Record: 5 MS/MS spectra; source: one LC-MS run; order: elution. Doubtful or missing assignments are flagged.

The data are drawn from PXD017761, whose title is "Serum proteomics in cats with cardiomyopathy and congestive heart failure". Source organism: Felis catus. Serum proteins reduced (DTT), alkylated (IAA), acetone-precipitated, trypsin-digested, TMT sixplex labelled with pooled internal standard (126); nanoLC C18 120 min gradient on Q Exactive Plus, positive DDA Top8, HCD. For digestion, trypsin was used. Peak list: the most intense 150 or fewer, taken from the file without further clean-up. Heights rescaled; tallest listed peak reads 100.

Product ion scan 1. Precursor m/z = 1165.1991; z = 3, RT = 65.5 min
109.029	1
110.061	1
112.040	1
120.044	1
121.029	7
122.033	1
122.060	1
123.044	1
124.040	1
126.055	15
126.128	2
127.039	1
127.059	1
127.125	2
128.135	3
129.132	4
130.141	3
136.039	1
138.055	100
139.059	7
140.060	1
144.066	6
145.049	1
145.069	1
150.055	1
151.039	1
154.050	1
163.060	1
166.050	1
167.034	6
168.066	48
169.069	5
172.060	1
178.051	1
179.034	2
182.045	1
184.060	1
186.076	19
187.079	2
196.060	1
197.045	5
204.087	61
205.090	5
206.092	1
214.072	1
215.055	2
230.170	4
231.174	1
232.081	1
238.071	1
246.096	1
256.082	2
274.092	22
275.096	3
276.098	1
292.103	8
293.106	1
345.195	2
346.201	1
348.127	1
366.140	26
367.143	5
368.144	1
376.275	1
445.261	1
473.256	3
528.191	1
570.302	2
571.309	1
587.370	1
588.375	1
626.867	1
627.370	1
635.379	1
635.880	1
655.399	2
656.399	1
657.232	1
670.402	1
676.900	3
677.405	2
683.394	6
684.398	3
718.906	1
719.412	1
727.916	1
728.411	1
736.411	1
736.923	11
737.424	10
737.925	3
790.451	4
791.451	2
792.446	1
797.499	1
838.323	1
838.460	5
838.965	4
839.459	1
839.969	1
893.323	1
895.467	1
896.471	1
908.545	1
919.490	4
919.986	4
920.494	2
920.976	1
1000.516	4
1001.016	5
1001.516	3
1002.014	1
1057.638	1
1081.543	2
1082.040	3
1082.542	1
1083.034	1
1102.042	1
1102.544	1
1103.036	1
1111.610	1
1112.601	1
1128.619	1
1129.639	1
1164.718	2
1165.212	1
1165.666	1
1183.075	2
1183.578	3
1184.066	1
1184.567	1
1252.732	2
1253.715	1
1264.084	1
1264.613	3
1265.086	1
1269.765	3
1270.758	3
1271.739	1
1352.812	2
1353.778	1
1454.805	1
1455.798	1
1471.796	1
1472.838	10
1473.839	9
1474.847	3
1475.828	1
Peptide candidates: {"[TMT6plex]-DQPIPNK[TMT6plex] with an N-glycan of about 2223 Da, composition not settled, taking the precursor as the M+1 isotope peak": "90%"}
Neutral mass: 3492.575 Da
Peak labels:
* 126.13 = reporter ion
* 127.13 = reporter ion
* 128.14 = reporter ion
* 129.13 = reporter ion
* 130.14 = reporter ion
* 138.06 = HexNAc fragment
* 139.06 = HexNAc fragment 13C
* 140.06 = HexNAc fragment 13C2
* 144.07 = HexNAc fragment
* 145.07 = HexNAc fragment 13C
* 168.07 = HexNAc-2H2O
* 169.07 = HexNAc-2H2O 13C
* 186.08 = HexNAc-H2O
* 187.08 = HexNAc-H2O 13C
* 204.09 = HexNAc
* 205.09 = HexNAc 13C
* 206.09 = HexNAc 13C2
* 230.17 = intact tag
* 231.17 = intact tag 13C
* 345.20 = b1
* 346.20 = b1 13C
* 366.14 = HexHexNAc
* 367.14 = HexHexNAc 13C
* 368.14 = HexHexNAc 13C2
* 376.28 = y1
* 473.26 = b2
* 528.19 = Hex2HexNAc
* 570.30 = b3
* 571.31 = b3 13C
* 587.37 = y3
* 588.38 = y3 13C
* 635.38 = Y0^2
* 635.88 = Y0^2 13C
* 655.40 = a4
* 656.40 = a4 13C
* 683.39 = b4
* 684.40 = b4 13C
* 736.92 = Y1^2
* 737.42 = Y1^2 13C
* 737.93 = Y1^2 13C2
* 838.46 = Y2^2
* 838.97 = Y2^2 13C
* 839.46 = Y2^2 13C2
* 919.49 = Y3^2
* 919.99 = Y3^2 13C
* 920.49 = Y3^2 13C2
* 1000.52 = Y4^2
* 1001.02 = Y4^2 13C
* 1001.52 = Y4^2 13C2
* 1002.01 = Y4^2 13C3
* 1081.54 = Y5^2
* 1082.04 = Y5^2 13C
* 1082.54 = Y5^2 13C2
* 1269.77 = Y0
* 1270.76 = Y0 13C
* 1472.84 = Y1
* 1473.84 = Y1 13C
* 1474.85 = Y1 13C2

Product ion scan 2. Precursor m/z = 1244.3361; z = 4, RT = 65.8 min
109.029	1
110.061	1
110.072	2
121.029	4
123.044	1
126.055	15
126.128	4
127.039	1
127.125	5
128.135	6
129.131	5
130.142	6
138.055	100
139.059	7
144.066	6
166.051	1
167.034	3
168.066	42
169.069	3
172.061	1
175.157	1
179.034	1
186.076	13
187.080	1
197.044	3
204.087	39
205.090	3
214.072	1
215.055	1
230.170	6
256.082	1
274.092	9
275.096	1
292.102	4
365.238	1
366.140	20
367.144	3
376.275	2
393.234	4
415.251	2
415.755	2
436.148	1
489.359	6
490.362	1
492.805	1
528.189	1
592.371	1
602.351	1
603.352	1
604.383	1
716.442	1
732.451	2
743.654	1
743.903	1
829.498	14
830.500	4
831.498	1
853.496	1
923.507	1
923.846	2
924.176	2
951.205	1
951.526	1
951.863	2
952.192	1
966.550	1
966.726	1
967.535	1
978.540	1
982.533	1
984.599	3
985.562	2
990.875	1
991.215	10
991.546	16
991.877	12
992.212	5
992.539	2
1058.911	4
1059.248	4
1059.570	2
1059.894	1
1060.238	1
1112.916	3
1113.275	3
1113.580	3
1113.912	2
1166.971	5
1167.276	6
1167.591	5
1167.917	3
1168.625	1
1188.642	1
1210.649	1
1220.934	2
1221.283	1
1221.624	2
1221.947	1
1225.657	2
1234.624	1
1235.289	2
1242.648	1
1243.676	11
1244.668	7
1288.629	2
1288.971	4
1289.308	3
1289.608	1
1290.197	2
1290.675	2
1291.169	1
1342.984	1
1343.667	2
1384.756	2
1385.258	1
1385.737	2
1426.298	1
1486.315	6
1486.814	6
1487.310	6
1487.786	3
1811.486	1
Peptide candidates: {"[TMT6plex]-YPHK[TMT6plex]PEIN[Glycan:HexNAc4Hex5NeuAc2]YTTHPGADLK[TMT6plex] as its M+1 isotope": "90%"}
Source protein: Prothrombin (F2, A0ABI7XSQ2) | Neutral mass: 4973.315 Da (M+1 peak)
Peak labels:
* 110.07 = Imm-H
* 126.13 = reporter ion
* 127.13 = reporter ion
* 128.14 = reporter ion
* 129.13 = reporter ion
* 130.14 = reporter ion
* 138.06 = HexNAc fragment
* 139.06 = HexNAc fragment 13C
* 144.07 = HexNAc fragment
* 168.07 = HexNAc-2H2O
* 169.07 = HexNAc-2H2O 13C
* 186.08 = HexNAc-H2O
* 187.08 = HexNAc-H2O 13C
* 204.09 = HexNAc
* 205.09 = HexNAc 13C
* 230.17 = intact tag
* 274.09 = NeuAc-H2O
* 275.10 = NeuAc-H2O 13C
* 292.10 = NeuAc
* 365.24 = a1
* 366.14 = HexHexNAc
* 367.14 = HexHexNAc 13C
* 376.28 = y1
* 393.23 = b1
* 415.25 = y6^2
* 415.76 = y6^2 13C
* 489.36 = y2
* 490.36 = y2 13C
* 492.81 = b4^2
* 732.45 = y5
* 829.50 = y6
* 830.50 = y6 13C
* 831.50 = y6 13C2
* 966.55 = y7
* 984.60 = b4
* 991.22 = Y1^3
* 991.55 = Y1^3 13C
* 991.88 = Y1^3 13C2
* 992.21 = Y1^3 13C3
* 1058.91 = Y2^3
* 1059.25 = Y2^3 13C
* 1112.92 = Y3^3
* 1384.76 = Y0^2
* 1385.26 = Y0^2 13C
* 1486.32 = Y1^2
* 1486.81 = Y1^2 13C
* 1487.31 = Y1^2 13C2

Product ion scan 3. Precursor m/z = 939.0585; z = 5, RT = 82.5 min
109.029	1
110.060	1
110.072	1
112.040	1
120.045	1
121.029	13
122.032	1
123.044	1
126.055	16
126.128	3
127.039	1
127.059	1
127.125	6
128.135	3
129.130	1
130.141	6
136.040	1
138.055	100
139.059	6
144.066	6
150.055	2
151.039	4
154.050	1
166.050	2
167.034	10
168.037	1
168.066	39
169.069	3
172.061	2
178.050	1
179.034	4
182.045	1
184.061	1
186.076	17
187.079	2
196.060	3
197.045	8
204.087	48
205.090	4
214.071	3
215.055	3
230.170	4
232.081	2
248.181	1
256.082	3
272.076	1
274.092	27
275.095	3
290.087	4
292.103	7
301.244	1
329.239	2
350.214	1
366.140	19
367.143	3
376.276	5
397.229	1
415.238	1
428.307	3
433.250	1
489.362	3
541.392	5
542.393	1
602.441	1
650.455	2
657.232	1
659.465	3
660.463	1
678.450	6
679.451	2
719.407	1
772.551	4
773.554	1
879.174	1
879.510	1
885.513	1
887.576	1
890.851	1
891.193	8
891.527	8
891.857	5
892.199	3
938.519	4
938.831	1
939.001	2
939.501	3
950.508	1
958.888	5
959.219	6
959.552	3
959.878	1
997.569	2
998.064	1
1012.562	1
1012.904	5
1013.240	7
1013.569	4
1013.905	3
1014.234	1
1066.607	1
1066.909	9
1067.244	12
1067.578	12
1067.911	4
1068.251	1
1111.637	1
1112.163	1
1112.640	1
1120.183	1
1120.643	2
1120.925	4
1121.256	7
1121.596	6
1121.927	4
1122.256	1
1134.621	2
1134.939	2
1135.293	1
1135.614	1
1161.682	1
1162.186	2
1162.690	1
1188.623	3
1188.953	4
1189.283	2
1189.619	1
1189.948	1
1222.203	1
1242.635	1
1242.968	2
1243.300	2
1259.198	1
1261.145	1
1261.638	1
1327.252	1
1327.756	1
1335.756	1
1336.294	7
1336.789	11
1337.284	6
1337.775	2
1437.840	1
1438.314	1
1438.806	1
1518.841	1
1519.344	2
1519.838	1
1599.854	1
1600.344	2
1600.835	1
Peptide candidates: unknown
Neutral mass: 4690.256 Da

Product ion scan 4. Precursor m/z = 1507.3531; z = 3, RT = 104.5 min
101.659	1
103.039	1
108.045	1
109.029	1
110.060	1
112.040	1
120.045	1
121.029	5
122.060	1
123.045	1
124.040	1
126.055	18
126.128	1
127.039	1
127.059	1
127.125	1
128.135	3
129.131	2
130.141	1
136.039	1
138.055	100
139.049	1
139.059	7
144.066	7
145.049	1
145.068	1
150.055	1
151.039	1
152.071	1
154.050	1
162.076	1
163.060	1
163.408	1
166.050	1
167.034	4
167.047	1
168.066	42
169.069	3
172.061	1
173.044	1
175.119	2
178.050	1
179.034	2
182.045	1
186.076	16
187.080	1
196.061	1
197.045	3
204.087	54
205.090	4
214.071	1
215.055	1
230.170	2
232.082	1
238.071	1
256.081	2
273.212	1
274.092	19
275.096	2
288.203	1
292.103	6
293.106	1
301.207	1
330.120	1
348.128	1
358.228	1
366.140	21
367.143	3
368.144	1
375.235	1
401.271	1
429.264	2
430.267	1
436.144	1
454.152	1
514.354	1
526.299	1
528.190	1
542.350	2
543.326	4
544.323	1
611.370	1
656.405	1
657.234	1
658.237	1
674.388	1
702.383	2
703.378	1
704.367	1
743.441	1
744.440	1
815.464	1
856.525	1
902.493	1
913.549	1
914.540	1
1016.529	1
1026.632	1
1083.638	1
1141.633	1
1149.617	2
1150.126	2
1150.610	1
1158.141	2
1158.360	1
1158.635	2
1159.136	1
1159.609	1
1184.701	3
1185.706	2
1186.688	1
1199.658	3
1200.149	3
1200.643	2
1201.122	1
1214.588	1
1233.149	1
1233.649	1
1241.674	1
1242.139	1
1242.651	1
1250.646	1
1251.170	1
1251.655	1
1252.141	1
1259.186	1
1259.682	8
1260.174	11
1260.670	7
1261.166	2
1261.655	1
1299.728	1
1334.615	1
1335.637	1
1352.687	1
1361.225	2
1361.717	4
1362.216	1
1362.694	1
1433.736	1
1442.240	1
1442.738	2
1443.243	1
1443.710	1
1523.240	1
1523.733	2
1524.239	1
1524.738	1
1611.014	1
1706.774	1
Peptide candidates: {"[TMT6plex]-AGALC[Carbamidomethyl]LSN[Glycan:HexNAc4Hex5NeuAc2]DTGLGLSLPASLR": "90%"}
Error: +2.9 ppm | Source protein: Alpha-2-macroglobulin (A2M, A0ABI7YCN6) | Neutral mass: 4519.037 Da
Peak labels:
* 126.13 = reporter ion
* 127.13 = reporter ion
* 128.14 = reporter ion
* 129.13 = reporter ion
* 130.14 = reporter ion
* 138.06 = HexNAc fragment
* 139.06 = HexNAc fragment 13C
* 144.07 = HexNAc fragment
* 145.07 = HexNAc fragment 13C
* 168.07 = HexNAc-2H2O
* 169.07 = HexNAc-2H2O 13C
* 175.12 = y1
* 186.08 = HexNAc-H2O
* 187.08 = HexNAc-H2O 13C
* 204.09 = HexNAc
* 205.09 = HexNAc 13C
* 230.17 = intact tag
* 274.09 = NeuAc-H2O
* 275.10 = NeuAc-H2O 13C
* 292.10 = NeuAc
* 293.11 = NeuAc 13C
* 301.21 = b1
* 366.14 = HexHexNAc
* 367.14 = HexHexNAc 13C
* 368.14 = HexHexNAc 13C2
* 429.26 = b3
* 430.27 = b3 13C
* 514.35 = a4
* 542.35 = b4
* 543.33 = y5
* 657.23 = HexHexNAcNeuAc
* 658.24 = HexHexNAcNeuAc 13C
* 674.39 = a5
* 702.38 = b5
* 743.44 = y7
* 744.44 = y7 13C
* 815.46 = b6
* 913.55 = y9
* 1158.14 = Y0^2
* 1158.64 = Y0^2 13C
* 1159.14 = Y0^2 13C2
* 1184.70 = y12
* 1185.71 = y12 13C
* 1259.68 = Y1^2
* 1260.17 = Y1^2 13C
* 1260.67 = Y1^2 13C2
* 1261.17 = Y1^2 13C3
* 1361.23 = Y2^2
* 1361.72 = Y2^2 13C
* 1362.22 = Y2^2 13C2
* 1442.24 = Y3^2
* 1442.74 = Y3^2 13C
* 1443.24 = Y3^2 13C2

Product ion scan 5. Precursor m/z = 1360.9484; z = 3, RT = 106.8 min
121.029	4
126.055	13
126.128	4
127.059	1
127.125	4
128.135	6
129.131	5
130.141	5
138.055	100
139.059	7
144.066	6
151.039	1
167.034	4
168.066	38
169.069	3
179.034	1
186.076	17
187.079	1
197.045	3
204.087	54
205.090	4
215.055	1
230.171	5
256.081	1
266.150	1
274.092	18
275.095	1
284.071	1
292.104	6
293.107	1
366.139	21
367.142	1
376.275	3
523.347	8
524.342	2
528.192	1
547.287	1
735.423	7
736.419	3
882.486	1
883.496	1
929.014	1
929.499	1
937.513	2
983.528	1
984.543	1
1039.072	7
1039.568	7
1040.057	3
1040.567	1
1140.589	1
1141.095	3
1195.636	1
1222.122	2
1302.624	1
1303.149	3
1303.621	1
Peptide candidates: {"[TMT6plex]-N[Glycan:HexNAc4Hex5NeuAc2]YTGIITFPDFK[TMT6plex] as its M+2 isotope": "90%"}
Source protein: Anaphylatoxin-like domain-containing protein (A0ABI7X0R5) | Neutral mass: 4079.823 Da (M+2 peak)
Peak labels:
* 126.13 = reporter ion
* 127.13 = reporter ion
* 128.14 = reporter ion
* 129.13 = reporter ion
* 130.14 = reporter ion
* 138.06 = HexNAc fragment
* 139.06 = HexNAc fragment 13C
* 144.07 = HexNAc fragment
* 168.07 = HexNAc-2H2O
* 169.07 = HexNAc-2H2O 13C
* 186.08 = HexNAc-H2O
* 187.08 = HexNAc-H2O 13C
* 204.09 = HexNAc
* 205.09 = HexNAc 13C
* 230.17 = intact tag
* 274.09 = NeuAc-H2O
* 275.10 = NeuAc-H2O 13C
* 292.10 = NeuAc
* 293.11 = NeuAc 13C
* 366.14 = HexHexNAc
* 367.14 = HexHexNAc 13C
* 376.28 = y1
* 523.35 = y2
* 528.19 = Hex2HexNAc
* 735.42 = y4
* 736.42 = y4 13C
* 882.49 = y5
* 883.50 = y5 13C
* 937.51 = Y0^2
* 983.53 = y6
* 1039.07 = Y1^2
* 1039.57 = Y1^2 13C
* 1140.59 = Y2^2
* 1141.10 = Y2^2 13C